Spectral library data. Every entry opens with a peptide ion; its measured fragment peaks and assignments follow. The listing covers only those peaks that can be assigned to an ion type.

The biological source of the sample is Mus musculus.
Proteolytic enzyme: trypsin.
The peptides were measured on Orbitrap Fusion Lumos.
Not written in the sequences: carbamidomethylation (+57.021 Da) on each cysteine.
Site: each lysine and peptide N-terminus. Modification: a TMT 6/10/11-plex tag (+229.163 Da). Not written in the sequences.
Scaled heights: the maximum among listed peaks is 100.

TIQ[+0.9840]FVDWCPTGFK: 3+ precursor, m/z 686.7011
(120.081, 18) <imm F>
(133.043, 22) <imm C(cam)>
(159.092, 92) <imm W>
(171.113, 10) <int(PT-CO)>
(181.098, 2) <int(PT-H2O)>
(199.108, 5) <int(PT)>
(215.103, 4) <int(VD)>
(230.171, 44) <whole tag>
(238.119, 3) <int(PTG-H2O)>
(256.130, 3) <int(PTG)>
(274.119, 8) <int(DW-CO)>
(302.114, 3) <int(DW)>
(303.223, 4) <a1>
(331.219, 20) <b1>
(359.139, 3) <int(CPT)>
(362.171, 3) <int(FVD)>
(376.277, 35) <y1>
(389.737, 7) <y5^2>
(416.308, 6) <a2>
(444.303, 19) <b2>
(523.345, 17) <y2>
(545.351, 7) <a3>
(573.345, 63) <b3>
(580.366, 39) <y3>
(663.404, 5) <y4-H2O>
(681.414, 31) <y4>
(692.417, 14) <a4>
(702.405, 2) <b4-H2O>
(720.414, 53) <b4>
(760.456, 6) <y5-H2O>
(778.467, 64) <y5>
(791.487, 5) <a5>
(819.483, 19) <b5>
(916.500, 4) <b6-H2O>
(934.509, 100) <b6>
(938.497, 3) <y6>
(1092.592, 5) <a7>
(1120.586, 3) <b7>
ID confidence: 99%

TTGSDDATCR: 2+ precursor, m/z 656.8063
(133.043, 18) <imm C(cam)>
(157.109, 5) <y1-H2O>
(158.093, 27) <y1-NH3>
(159.077, 5) <int(TG)>
(175.119, 84) <y1>
(230.170, 80) <whole tag>
(262.086, 11) <int(TC)>
(303.223, 19) <a1>
(318.123, 37) <y2-NH3>
(331.218, 30) <b1>
(335.150, 11) <y2>
(361.136, 4) <int(TGSD)>
(404.271, 8) <a2>
(419.171, 14) <y3-NH3>
(432.266, 13) <b2>
(436.197, 7) <y3>
(489.288, 10) <b3>
(507.235, 100) <y4>
(576.319, 12) <b4>
(622.262, 52) <y5>
(647.800, 8) <p-H2O^2>
(691.346, 34) <b5>
(737.288, 6) <y6>
(806.316, 4) <y7-H2O>
(806.373, 81) <b6>
(877.410, 25) <b7>
(881.342, 12) <y8>
(950.463, 6) <a8>
(960.449, 7) <b8-H2O>
(978.457, 9) <b8>
(982.389, 21) <y9>
ID confidence: 99%